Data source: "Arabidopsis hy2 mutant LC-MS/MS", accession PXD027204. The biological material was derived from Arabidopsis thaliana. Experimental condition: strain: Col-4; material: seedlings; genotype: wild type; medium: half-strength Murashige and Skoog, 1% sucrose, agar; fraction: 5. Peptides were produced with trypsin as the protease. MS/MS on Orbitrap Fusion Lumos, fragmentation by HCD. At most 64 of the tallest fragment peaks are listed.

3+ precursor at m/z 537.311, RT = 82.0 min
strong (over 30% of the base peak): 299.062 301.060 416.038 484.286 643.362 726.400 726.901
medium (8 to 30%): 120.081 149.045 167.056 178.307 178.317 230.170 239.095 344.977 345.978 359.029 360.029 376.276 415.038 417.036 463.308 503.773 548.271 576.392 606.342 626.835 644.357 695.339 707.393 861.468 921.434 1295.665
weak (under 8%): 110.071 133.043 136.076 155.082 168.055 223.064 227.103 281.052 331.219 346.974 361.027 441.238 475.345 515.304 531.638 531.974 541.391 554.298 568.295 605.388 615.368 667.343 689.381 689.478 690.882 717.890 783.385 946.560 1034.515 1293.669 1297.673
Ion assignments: no ion series assigned
Likeliest peptide: no reliable match
Precursor neutral mass: 1608.911 Da